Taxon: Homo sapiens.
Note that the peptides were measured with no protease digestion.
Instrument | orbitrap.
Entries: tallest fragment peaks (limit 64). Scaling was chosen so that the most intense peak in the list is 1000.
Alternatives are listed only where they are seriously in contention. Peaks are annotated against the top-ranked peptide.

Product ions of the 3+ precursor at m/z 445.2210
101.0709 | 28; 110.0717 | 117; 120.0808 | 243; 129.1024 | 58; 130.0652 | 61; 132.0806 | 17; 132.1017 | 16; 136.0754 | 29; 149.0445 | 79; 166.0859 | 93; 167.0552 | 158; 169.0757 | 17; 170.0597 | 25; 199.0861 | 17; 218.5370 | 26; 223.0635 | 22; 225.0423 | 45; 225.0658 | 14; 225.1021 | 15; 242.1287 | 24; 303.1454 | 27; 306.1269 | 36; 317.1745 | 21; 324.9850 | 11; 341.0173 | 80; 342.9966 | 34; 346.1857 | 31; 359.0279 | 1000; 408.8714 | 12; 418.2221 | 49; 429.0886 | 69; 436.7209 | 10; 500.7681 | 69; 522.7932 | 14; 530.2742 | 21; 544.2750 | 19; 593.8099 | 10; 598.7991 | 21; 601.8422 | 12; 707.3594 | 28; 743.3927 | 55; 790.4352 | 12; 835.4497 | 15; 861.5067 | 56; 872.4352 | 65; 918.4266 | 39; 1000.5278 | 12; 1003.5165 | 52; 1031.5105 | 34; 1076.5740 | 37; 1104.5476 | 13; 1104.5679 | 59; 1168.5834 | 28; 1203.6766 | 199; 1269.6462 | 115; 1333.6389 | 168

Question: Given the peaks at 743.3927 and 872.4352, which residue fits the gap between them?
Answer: The spacing comes out at 129.0425. That corresponds to glutamate (E), residue mass 129.0426.

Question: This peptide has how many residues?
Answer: Peptide length = 10 residues.

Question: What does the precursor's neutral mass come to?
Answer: 1332.641 Da, the result of (m/z minus 1.00728) times 3.

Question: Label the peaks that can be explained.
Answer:
166.09 y1
303.15 y2
743.39 y6
872.44 y7
436.72 y7++
1000.53 y8
500.77 y8++
593.81 y9++
918.43 b7
1031.51 b8
1168.58 b9
1104.57 b9-CH4SO
306.13 a2
1003.52 a8
1333.64 precursor
110.07 H immonium
120.08 F immonium

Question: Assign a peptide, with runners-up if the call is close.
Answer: M[Oxidation]WKEGNRIHF
P(correct): 0.99

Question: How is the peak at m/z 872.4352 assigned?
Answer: m/z 872.4352 is assigned as y7, that is, the last 7 residues (EGNRIHF), charge 1+.

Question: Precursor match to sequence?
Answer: The error is +1.1 ppm relative to the theoretical m/z of 445.2205.

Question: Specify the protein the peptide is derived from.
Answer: Peroxisomal multifunctional enzyme type 2 (HSD17B4, P51659), residues 577 to 586.